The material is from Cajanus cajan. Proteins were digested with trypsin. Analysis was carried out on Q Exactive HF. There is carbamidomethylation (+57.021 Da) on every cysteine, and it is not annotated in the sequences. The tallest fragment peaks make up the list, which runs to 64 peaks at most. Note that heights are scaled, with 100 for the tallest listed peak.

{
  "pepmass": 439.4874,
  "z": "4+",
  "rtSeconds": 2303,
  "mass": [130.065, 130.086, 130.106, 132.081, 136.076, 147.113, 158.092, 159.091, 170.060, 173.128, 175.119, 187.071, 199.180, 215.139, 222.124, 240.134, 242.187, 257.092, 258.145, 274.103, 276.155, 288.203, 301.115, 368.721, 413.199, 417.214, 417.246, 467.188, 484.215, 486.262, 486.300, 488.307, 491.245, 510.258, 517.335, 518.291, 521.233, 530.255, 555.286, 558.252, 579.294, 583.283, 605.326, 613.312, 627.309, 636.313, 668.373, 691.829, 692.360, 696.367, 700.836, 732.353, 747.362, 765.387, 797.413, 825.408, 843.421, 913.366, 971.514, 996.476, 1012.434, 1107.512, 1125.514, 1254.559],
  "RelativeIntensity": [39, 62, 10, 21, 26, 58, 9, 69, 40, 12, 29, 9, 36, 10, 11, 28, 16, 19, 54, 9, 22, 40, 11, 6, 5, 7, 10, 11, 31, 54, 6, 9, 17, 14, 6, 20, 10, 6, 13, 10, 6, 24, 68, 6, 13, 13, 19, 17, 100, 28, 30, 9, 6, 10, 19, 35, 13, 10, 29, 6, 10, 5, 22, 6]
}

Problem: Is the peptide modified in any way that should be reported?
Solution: No, there is none to report.

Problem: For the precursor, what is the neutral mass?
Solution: 1753.920 Da, which is the difference m/z − 1.00728 multiplied by 4.

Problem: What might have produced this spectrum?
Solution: LLKENGEPDRDVIEK 99%

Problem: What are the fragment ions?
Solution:
130.086  y1-NH3
147.113  y1
258.145  y2-H2O
486.262  y8^2
199.180  a2
484.215  int(PDRD)
700.836  y12^2
971.514  y8
696.367  int(PDRDVI)
583.283  int(PDRDV)
276.155  y2
691.829  y12-H2O^2
510.258  y13^3
627.309  y11-H2O^2
636.313  y11^2
301.115  int(ENG)
488.307  y4
579.294  y10^2

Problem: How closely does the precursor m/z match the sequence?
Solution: Taking 439.4875 as the calculated m/z, the error equals -0.3 ppm.